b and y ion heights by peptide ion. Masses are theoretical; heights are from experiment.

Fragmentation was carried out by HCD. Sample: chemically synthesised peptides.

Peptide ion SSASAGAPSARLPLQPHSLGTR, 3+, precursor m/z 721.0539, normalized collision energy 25
175.071	30	b2+
246.108	30	b3+
333.140	50	b4+
384.212	60	y7++
404.178	40	b5+
461.199	30	b6+
532.236	60	b7+
553.309	10	y10++
697.873	20	b15++
723.420	10	y13++
766.936	20	y14++
767.416	100	y7+
815.463	999	y15++
850.981	140	y16++
879.492	689	y17++
915.011	230	y18++
943.498	10	b20++
958.527	210	y19++
994.045	60	y20++
1105.611	10	y10+
1394.739	20	b15+

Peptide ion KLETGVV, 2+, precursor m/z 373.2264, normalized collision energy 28
118.086	909	y1+
217.155	40	y2+
242.186	30	b2+
371.229	60	b3+
472.277	50	b4+
529.298	589	b5+
628.366	999	b6+

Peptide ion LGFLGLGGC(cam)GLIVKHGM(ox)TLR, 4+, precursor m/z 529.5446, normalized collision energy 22
171.113	70	b2+
318.181	170	b3+
414.245	30	y11+++
431.265	70	b4+
479.269	30	y8++
486.595	30	y13+++
488.287	40	b5+
505.603	310	y14+++
535.811	80	y9++
543.297	140	y15+++
562.304	999	y16+++
592.353	20	y10++
599.999	450	y17+++
601.371	40	b6+
620.863	60	y11++
649.022	260	y18+++
668.029	350	y19+++
700.879	30	y12++
729.389	30	y13++
757.900	190	y14++
814.442	20	y15++
842.953	90	y16++

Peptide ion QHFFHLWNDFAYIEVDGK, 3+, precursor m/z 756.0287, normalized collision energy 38
147.113	170	y1+
204.134	999	y2+
266.125	140	b2+
319.161	749	y3+
349.164	70	b5++
413.193	150	b3+
418.230	480	y4+
547.272	639	y5+
560.262	60	b4+
613.281	60	b9++
660.356	400	y6+
686.815	20	b10++
697.320	120	b5+
722.333	40	b11++
785.383	20	y13++
810.405	90	b6+
823.420	300	y7+
894.457	240	y8+
1041.525	60	y9+
1156.552	50	y10+
1270.595	50	y11+
1456.674	20	y12+

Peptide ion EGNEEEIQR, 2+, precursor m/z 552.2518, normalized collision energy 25
175.119	509	y1+
187.071	60	b2+
301.114	110	b3+
303.178	939	y2+
402.198	20	y6++
416.262	689	y3+
430.157	100	b4+
459.220	180	y7++
487.731	50	y8++
545.304	999	y4+
559.199	40	b5+
674.347	959	y5+
688.242	40	b6+
801.326	30	b7+
803.389	300	y6+
917.432	110	y7+
929.385	20	b8+
974.454	50	y8+

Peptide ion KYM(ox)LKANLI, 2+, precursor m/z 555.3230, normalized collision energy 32
132.102	607	y1+
245.186	856	y2+
292.166	428	b2+
359.229	178	y3+
433.234	357	b7++
439.201	321	b3+
489.776	820	b8++
491.276	678	y8++
552.285	999	b4+
558.361	607	y5+
671.445	500	y6+
680.380	500	b5+
751.417	428	b6+
818.480	749	y7+
865.460	713	b7+
978.544	143	b8+
981.544	928	y8+